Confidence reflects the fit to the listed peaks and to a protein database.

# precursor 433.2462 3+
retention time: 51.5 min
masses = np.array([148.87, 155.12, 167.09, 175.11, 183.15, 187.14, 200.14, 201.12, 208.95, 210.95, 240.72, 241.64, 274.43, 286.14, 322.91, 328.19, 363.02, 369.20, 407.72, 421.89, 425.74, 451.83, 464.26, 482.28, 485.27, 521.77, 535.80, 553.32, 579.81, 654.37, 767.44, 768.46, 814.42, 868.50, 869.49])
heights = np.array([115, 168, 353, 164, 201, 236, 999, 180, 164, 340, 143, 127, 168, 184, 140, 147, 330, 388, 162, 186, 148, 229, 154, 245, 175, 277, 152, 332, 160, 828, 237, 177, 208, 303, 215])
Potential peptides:
- NITTTITALH[Carbamidomethyl]R - 0.75
Measured neutral mass: 1296.717 Da
Peak annotations:
369.20 y2
482.28 y3
241.64 y3^2
553.32 y4
654.37 y5
767.44 y6
868.50 y7
485.27 y8^2
535.80 y9^2
425.74 y7-18^2
200.14 a2

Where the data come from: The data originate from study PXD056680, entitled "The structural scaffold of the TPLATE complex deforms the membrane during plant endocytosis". In terms of species, the sample is from Arabidopsis thaliana. Digestion: trypsin.